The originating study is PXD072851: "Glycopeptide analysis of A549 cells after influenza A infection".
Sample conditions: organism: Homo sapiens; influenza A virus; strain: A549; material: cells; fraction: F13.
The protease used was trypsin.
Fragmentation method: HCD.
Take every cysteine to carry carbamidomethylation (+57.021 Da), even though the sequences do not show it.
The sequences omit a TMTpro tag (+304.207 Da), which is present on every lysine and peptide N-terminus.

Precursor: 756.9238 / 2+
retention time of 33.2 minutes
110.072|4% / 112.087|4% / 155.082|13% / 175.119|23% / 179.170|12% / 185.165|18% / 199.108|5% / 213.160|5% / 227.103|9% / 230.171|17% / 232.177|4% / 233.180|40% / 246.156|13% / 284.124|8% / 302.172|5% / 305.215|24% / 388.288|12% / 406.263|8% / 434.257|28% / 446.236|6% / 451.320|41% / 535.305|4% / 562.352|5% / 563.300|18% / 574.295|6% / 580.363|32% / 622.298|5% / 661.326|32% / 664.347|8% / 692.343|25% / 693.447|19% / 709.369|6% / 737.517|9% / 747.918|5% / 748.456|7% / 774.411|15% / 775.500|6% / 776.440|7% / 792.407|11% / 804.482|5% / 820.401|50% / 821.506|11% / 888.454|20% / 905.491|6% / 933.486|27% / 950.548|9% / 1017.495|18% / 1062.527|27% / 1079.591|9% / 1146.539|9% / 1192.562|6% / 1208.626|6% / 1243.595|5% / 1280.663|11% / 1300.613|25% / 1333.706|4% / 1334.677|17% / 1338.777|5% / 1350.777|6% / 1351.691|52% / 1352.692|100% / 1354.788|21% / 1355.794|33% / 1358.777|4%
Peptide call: EEEQIEK
Confidence: 99%
Elemental formula: C53[13C]14H111N11[15N]4O23 | Calculated mass: 1511.8328 Da | Mass error: +0.1 ppm | From protein: Microtubule-associated protein 2 (MAP2, P11137) | Protein positions: 765-771 | Species: Homo sapiens | Precursor neutral mass: 1511.833 Da
Assigned peaks: tag ion at 305.215; a1 at 406.263; b1 at 434.257; y1 at 451.320; a2 at 535.305; y2-H2O at 562.352; b2 at 563.300; y2 at 580.363; a3 at 664.347; b3 at 692.343; y3 at 693.447; precursor-H2O++ at 747.918; a4 at 792.407; y4-NH3 at 804.482; b4 at 820.401; y4 at 821.506; a5 at 905.491; b5 at 933.486; y5 at 950.548; b6 at 1062.527; y6 at 1079.591